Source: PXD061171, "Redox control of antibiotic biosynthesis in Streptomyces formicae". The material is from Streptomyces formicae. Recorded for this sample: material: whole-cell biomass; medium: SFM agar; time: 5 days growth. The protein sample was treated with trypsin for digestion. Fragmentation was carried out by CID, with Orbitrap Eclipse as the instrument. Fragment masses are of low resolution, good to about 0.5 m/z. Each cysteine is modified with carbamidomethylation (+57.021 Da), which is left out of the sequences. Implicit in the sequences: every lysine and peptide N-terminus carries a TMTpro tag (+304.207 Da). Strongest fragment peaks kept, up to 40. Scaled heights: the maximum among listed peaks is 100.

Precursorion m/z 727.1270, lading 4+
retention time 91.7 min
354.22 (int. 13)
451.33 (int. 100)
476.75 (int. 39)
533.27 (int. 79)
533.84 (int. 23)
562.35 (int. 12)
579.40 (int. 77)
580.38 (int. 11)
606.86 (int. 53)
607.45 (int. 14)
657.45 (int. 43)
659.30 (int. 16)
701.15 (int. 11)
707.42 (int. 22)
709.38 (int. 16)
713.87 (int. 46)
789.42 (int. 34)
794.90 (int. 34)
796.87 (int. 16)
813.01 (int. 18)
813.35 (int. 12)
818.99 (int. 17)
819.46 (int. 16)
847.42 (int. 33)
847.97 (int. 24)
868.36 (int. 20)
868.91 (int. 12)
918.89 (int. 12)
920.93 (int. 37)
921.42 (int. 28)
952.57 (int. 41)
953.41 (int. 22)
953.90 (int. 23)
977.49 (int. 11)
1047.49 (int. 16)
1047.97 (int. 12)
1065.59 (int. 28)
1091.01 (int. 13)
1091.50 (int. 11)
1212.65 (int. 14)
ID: NLDAAYLFTQFM[Oxidation]TSSTSQQK 0.99
Modifications: oxidation on M12; Elemental formula: C116[13C]14H203N27[15N]4O41S; Bond coverage: 11 of 19; Protein: Maltose/maltodextrin ABC transporter, substrate binding periplasmic protein MalE (KY5_2223, A0A291Q685); Position in protein: 325-344; Organism: Streptomyces formicae; Neutral mass: 2904.479 Da; Order taken from the database: N1-A5, Q10-F11, S14-S17
What each peak is:
m/z 451.33: y1 +K
m/z 579.40: y2 +Q
m/z 707.42: y3 +Q
m/z 354.22: y3²⁺
m/z 659.30: y9²⁺
m/z 796.87: y11²⁺ +QF
m/z 847.42: y12²⁺ +T
m/z 920.93: y13²⁺ +F
m/z 977.49: y14²⁺ +L
m/z 789.42: b5
m/z 952.57: b6 +Y
m/z 476.75: b6²⁺
m/z 1065.59: b7 +L
m/z 533.27: b7²⁺
m/z 1212.65: b8 +F
m/z 606.86: b8²⁺
m/z 657.45: b9²⁺ +T
m/z 794.90: b11²⁺ +QF
m/z 868.36: b12²⁺ +M[Oxidation]
m/z 918.89: b13²⁺ +T
m/z 562.35: y2-NH3
m/z 1091.01: b17-H2O²⁺
m/z 580.38: y2 13C
m/z 953.41: b6 13C